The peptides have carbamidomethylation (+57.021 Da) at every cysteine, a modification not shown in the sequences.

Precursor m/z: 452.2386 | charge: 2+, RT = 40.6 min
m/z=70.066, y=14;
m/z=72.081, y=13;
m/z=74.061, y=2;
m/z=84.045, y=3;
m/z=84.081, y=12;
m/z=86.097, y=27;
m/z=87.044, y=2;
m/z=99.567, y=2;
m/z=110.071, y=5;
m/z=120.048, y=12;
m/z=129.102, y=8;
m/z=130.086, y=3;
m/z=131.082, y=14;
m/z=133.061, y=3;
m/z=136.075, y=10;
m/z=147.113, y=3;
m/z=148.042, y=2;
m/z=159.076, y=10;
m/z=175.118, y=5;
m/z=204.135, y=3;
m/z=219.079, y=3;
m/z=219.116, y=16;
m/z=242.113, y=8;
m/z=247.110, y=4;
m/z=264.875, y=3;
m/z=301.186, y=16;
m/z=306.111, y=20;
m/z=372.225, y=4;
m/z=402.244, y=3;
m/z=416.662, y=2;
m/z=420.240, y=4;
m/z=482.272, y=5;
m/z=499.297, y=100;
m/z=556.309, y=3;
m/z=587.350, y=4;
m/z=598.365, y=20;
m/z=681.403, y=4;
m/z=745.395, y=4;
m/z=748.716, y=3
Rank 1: SAM(+15.99)VPGGIR
Confidence in the match: very high
Other contenders: none
PTMs: oxidation on M3; Chemical formula: C37H66N12O12S; Calculated mass: 902.4644 Da; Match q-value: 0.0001; From protein: Serine hydroxymethyltransferase (CHLRE_09g411900v5, A8J4R9); Position in protein: 400-408; Observed mass: 902.463 Da; Stretches of unproven order: S1-A2, G6-I8
Matched peaks: P immonium = 70.066, V immonium = 72.081, L/I immonium = 86.097, a2 = 131.082, b2 = 159.076, y1 = 175.118, int. AM(+15.99) = 219.079, int. M(+15.99)V-CO = 219.116, b3-CH4SO = 242.113, int. M(+15.99)V = 247.110, b3 = 306.111, y4 = 402.244, p-CH4SO++ = 420.240, y5-NH3 = 482.272, y5 = 499.297, y6 = 598.365, y7-CH4SO = 681.403, y7 = 745.395

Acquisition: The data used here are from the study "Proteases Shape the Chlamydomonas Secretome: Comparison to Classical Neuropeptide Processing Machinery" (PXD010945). Species of origin: Chlamydomonas reinhardtii. Recorded for this sample: material: soluble secretome of mating gametes; extract: SDS-PAGE gel slice, tryptic digest. Proteins were cut into peptides with trypsin. The data come from Orbitrap Fusion.